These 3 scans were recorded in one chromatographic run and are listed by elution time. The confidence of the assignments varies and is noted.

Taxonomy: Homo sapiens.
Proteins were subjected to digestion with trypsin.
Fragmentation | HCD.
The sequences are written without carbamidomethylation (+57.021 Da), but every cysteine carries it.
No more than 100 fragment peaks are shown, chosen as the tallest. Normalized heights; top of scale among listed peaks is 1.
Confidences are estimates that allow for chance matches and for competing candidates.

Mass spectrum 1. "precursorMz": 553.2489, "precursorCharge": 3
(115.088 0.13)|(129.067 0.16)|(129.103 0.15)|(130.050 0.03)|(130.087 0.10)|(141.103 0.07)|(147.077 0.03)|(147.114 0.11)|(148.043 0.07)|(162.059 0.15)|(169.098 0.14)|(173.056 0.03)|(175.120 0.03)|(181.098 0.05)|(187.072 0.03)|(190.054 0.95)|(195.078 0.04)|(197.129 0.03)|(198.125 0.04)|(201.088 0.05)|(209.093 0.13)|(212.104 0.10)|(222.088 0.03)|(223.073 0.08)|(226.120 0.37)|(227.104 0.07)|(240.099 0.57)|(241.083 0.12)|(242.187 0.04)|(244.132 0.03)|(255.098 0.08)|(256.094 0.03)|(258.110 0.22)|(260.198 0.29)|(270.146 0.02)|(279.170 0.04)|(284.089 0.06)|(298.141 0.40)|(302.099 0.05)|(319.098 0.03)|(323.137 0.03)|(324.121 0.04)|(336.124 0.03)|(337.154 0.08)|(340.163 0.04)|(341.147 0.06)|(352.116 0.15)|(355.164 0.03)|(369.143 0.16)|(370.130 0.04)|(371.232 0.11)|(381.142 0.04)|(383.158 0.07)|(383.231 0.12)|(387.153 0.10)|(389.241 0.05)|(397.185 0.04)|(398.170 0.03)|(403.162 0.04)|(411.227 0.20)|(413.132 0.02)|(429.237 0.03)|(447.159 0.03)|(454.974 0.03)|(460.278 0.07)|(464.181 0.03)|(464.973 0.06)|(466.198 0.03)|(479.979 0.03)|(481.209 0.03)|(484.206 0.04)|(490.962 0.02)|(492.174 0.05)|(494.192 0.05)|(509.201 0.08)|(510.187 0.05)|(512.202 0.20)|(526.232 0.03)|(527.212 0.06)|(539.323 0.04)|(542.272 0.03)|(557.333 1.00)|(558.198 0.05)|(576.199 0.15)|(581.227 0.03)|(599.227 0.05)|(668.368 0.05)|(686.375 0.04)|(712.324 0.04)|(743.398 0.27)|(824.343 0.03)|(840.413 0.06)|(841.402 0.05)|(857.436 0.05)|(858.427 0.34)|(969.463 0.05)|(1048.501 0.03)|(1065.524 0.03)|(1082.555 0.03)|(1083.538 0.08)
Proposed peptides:
#1 (ac)-M(ox)EQEPQNGEPAEIK - 90%
Fragment annotation: 147.114 (y1), 260.198 (y2), 389.241 (y3), 460.278 (y4), 557.333 (y5), 279.170 (y5^2+), 686.375 (y6), 743.398 (y7), 857.436 (y8), 1082.555 (y10), 190.054 (b1), 319.098 (b2), 447.159 (b3), 576.199 (b4), 129.103 (y1-H2O), 130.087 (y1-NH3), 242.187 (y2-H2O), 371.232 (y3-H2O), 539.323 (y5-H2O), 668.368 (y6-H2O), 840.413 (y8-NH3), 1065.524 (y10-NH3), 255.098 (b2-CH4SO), 383.158 (b3-CH4SO), 512.202 (b4-CH4SO), 162.059 (a1), 298.141 (int. EPA), 337.154 (int. QEP-H2O), 340.163 (int. PQN), 355.164 (int. QEP), 369.143 (int. EQE-H2O), 387.153 (int. EQE), 397.185 (int. PQNG), 398.170 (int. NGEP), 411.227 (int. PAEI), 484.206 (int. EQEP), 526.232 (int. PQNGE)

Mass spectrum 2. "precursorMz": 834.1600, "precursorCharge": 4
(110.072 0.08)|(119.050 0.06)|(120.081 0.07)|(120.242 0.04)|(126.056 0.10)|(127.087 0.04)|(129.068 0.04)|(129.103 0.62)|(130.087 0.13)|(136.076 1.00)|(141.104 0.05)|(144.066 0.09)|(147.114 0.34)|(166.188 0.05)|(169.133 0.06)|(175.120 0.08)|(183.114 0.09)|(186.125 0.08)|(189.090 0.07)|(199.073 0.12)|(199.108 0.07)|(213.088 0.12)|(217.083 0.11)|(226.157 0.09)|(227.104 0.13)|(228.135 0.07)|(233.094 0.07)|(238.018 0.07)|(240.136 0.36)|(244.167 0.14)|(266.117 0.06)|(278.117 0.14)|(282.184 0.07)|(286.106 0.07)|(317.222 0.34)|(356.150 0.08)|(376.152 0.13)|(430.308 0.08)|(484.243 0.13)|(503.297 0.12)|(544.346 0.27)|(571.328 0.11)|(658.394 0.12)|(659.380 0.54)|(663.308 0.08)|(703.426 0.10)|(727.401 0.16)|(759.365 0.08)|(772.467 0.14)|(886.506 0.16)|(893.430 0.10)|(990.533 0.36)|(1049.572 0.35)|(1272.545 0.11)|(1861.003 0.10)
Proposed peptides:
#1 YGYNAGEATHHAVDSAVNVGVTAYNIN(deam)NIGIK - 80%
#2 YGYNAGEATHHAVDSAVNVGVTAYNINN(deam)IGIK - 5%
Too few site-determining ions to place the modification firmly.
Fragment annotation under the best match: 147.114 (y1), 317.222 (y3), 430.308 (y4), 544.346 (y5), 659.380 (y6), 772.467 (y7), 886.506 (y8), 1049.572 (y9), 1272.545 (b12), 129.103 (y1-H2O), 130.087 (y1-NH3), 129.068 (int. AG), 228.135 (int. NI), 278.117 (int. YN), 110.072 (immonium H), 136.076 (immonium Y)

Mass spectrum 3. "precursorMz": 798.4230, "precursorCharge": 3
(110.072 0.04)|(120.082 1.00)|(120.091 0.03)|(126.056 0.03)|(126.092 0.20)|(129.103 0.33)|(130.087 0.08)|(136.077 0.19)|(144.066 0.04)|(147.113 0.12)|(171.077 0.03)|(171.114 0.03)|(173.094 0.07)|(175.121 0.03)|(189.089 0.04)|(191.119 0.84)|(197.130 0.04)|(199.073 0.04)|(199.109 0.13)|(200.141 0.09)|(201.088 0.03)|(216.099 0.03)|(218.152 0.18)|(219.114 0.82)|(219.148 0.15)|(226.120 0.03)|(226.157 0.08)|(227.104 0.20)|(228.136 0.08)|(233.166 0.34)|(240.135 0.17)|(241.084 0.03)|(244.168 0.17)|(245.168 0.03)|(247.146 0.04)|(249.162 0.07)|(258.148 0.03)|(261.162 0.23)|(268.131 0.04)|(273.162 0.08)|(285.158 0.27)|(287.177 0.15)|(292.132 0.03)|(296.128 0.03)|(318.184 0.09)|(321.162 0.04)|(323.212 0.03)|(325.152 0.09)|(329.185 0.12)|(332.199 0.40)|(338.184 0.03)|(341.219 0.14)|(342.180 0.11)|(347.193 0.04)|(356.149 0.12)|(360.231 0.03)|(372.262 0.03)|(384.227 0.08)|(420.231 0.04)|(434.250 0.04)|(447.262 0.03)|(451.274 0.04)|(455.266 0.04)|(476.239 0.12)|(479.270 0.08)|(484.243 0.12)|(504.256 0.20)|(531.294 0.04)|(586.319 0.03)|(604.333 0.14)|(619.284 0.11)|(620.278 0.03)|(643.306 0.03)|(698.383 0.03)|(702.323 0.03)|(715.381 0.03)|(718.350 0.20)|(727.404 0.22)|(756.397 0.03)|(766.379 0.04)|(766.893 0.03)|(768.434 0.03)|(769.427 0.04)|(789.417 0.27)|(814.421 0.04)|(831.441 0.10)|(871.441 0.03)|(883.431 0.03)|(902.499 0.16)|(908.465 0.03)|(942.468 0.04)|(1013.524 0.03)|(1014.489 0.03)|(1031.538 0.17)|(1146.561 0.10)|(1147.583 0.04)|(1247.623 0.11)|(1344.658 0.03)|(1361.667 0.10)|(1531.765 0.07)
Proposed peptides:
#1 AFLFVNK(ac)GLNTDELGQKEEAK - 99%
Fragment annotation: 147.113 (y1), 218.152 (y2), 347.193 (y3), 476.239 (y4), 604.333 (y5), 789.417 (y7), 902.499 (y8), 1031.538 (y9), 1146.561 (y10), 1247.623 (y11), 1361.667 (y12), 1531.765 (y14), 766.379 (y14^2+), 908.465 (y16^2+), 219.114 (b2), 332.199 (b3), 479.270 (b4), 831.441 (b15^2+), 129.103 (y1-H2O), 130.087 (y1-NH3), 200.141 (y2-H2O), 329.185 (y3-H2O), 586.319 (y5-H2O), 1013.524 (y9-H2O), 1344.658 (y12-NH3), 191.119 (a2), 451.274 (a4), 171.114 (int. GL), 173.094 (int. EA-CO), 201.088 (int. EA), 216.099 (int. NT), 228.136 (int. K(ac)G), 233.166 (int. FL-CO), 240.135 (int. KE-H2O), 247.146 (int. FV), 258.148 (int. KE), 261.162 (int. FL), 285.158 (int. NK(ac)), 341.219 (int. K(ac)GL), 342.180 (int. NK(ac)G), 360.231 (int. LFV), 384.227 (int. VNK(ac)), 455.266 (int. NK(ac)GL), 531.294 (int. FVNK(ac)), 120.082 (immonium F), 126.092 (immonium K(ac)-NH3)